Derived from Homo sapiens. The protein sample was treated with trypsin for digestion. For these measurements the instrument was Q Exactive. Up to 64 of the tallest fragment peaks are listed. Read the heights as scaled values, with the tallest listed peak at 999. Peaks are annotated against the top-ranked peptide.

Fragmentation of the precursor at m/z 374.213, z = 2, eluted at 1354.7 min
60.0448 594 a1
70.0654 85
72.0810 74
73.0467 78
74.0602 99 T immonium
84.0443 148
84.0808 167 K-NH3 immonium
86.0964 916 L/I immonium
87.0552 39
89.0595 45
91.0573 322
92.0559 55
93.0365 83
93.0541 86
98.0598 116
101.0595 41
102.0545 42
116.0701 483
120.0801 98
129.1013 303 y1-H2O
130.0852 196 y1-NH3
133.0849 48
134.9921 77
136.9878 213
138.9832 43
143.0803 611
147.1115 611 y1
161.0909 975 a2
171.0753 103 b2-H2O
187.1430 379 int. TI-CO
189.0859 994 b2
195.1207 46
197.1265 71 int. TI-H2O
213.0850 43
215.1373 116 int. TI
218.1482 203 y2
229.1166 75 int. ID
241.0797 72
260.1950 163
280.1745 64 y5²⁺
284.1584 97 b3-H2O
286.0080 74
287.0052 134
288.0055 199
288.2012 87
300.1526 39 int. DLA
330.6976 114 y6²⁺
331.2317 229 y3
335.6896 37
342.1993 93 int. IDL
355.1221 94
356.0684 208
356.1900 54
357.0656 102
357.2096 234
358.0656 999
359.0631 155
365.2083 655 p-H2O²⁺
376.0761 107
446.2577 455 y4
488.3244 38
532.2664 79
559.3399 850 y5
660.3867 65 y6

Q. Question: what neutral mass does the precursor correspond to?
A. 746.411 Da [(m/z − 1.00728) × 2].

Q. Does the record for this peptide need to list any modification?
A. No reportable modification.

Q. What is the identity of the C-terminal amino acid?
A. The residue is lysine (K).

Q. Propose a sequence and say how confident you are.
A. {"STIDLAK": "98%"}

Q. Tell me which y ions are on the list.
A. y1, y2, y3, y4, y5 and y6.

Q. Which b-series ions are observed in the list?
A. b2.

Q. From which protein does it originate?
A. Zinc finger protein 330 (ZNF330, Q9Y3S2), residues 27 to 33.

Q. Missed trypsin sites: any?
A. It has none.